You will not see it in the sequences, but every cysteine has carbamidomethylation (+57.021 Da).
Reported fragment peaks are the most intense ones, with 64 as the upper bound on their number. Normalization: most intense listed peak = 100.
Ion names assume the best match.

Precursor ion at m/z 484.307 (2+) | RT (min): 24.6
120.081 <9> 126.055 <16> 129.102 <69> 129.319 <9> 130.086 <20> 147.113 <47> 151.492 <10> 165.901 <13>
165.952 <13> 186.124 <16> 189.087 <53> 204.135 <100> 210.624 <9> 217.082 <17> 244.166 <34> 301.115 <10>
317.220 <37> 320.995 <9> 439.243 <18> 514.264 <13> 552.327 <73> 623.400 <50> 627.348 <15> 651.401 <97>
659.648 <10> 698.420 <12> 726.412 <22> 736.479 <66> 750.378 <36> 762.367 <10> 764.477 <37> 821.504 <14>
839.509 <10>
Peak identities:
y2	204.135
b6	651.401
b5	552.327
y1-H2O	129.102
a6	623.400
y1	147.113
y3	317.220
b7	764.477
y1-NH3	130.086
b4	439.243
y2-H2O	186.124
b8	821.504
Rank 1: RPGQLVIGK
Certainty: 0.99
Elemental formula: C43H78N14O11
Monoisotopic mass: 966.5974 Da
Explained intensity: 59%
Bonds covered: 5 of 8
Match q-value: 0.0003
Measured neutral mass: 966.599 Da

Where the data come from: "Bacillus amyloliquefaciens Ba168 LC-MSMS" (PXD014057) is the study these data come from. Biological source: Bacillus amyloliquefaciens. Sample details: strain: Ba168 (CGMCC 6462); material: culture supernatant proteins; medium: inorganic nitrogen medium (glucose, ammonium sulfate); time: 72 h; extract: ammonium sulfate precipitate, tryptic digest. Protease used: trypsin. Acquisition was done on Q Exactive.